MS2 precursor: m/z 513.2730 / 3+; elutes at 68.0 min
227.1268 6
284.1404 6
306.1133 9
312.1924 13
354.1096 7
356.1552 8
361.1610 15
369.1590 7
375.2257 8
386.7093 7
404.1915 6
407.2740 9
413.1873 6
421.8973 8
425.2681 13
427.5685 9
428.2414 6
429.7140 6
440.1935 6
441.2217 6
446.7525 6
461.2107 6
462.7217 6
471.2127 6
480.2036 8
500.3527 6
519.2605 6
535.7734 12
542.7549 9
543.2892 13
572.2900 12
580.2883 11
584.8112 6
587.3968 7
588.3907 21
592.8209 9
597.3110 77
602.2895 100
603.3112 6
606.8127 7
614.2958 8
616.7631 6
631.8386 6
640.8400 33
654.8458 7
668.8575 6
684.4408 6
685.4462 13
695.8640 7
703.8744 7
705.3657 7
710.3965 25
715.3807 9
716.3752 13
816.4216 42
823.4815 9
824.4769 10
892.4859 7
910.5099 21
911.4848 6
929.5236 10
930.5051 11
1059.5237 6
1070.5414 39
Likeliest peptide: SGLPIC[Carbamidomethyl]SLIGDHLR
Confidence in the match: 0.90
PTMs: carbamidomethylation on C6; Elemental formula: C66H112N20O20S; Precursor error: -7.2 ppm; Matched intensity: 31%; Cleavages seen: 7 of 13; Order not shown by the fragments: S1-L3, P4-I5, G10-D11, H12-R14
Interpreted peaks:
| m/z | ion |
|---|---|
| 425.27 | y3 |
| 446.75 | y8-H2O++ |
| 535.77 | y9++ |
| 580.29 | y5-NH3 |
| 597.31 | y5 |
| 631.84 | y11-H2O++ |
| 640.84 | y11++ |
| 710.40 | y6 |
| 823.48 | y7 |
| 910.51 | y8 |
| 1070.54 | y9 |

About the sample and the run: Species of origin: Adineta vaga. The protease here was trypsin. Spectra from timsTOF Pro.